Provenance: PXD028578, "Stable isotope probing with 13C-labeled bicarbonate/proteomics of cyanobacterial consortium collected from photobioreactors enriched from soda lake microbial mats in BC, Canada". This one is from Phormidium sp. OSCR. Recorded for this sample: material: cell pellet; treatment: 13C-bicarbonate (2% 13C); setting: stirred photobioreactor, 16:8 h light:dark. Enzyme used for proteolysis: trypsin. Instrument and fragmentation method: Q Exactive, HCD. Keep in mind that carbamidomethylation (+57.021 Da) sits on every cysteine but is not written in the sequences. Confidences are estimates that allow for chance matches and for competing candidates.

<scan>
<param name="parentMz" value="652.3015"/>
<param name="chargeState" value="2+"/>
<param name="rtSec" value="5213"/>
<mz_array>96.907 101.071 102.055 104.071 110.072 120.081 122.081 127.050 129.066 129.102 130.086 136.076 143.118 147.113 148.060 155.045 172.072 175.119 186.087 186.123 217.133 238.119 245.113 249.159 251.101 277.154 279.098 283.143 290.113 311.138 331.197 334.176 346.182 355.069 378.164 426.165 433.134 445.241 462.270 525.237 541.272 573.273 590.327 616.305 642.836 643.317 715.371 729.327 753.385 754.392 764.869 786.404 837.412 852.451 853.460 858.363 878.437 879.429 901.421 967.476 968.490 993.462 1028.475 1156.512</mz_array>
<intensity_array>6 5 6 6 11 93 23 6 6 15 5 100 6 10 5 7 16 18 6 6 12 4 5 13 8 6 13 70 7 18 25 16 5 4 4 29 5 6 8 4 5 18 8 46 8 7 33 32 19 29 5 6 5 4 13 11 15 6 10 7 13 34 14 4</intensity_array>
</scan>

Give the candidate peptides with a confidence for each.
FYDYVGNNPSK - 99%

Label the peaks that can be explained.
120.081 is imm(F) | 129.102 is y1-H2O | 130.086 is y1-NH3 | 136.076 is imm(Y) | 147.113 is y1 | 172.072 is int(GN) | 251.101 is int(YD-CO) | 279.098 is int(YD) | 283.143 is a2 | 311.138 is b2 | 331.197 is y3 | 378.164 is int(DYV) | 426.165 is b3 | 445.241 is y4 | 541.272 is y5-H2O | 616.305 is y6 | 715.371 is y7 | 878.437 is y8 | 993.462 is y9

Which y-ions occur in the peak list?
y1, y3, y4, y6, y7, y8 and y9.

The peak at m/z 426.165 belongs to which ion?
Assignment for m/z 426.165: b3, i.e. the first 3 residues (FYD), charge 1+.

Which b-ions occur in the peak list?
b2 and b3.